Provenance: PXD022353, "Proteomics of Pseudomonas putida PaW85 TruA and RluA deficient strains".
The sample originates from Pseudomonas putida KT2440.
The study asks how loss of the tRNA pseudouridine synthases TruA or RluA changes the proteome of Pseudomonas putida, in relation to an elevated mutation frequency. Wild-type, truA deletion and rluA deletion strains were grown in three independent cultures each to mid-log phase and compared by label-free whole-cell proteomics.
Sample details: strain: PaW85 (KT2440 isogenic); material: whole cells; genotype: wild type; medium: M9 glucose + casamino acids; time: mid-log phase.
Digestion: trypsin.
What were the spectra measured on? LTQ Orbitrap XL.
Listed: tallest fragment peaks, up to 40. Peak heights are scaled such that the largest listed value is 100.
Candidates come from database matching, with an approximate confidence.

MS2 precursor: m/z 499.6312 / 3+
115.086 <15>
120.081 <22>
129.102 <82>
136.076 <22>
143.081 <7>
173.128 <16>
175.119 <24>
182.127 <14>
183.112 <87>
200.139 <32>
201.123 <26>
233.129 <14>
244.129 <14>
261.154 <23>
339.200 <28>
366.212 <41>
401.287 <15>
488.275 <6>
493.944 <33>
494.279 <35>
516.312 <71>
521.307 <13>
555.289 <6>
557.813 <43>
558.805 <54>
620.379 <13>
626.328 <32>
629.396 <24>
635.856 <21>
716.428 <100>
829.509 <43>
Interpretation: AAGLANGLLSIDLLR [very high]
PTMs: none
Molecular formula: C66H117N19O20
Theoretical neutral mass: 1495.8722 Da
Error: -0.3 ppm
Bonds covered: 8 of 14
Protein: Small heat shock protein IbpA (ibpA, Q88LF1)
Ion assignments:
- a2+, 115.09
- b2+, 143.08
- y1+, 175.12
- b5-H2O+, 366.21
- y3+, 401.29
- y4+, 516.31
- b7+, 555.29
- y5+, 629.40
- y6+, 716.43
- y7+, 829.51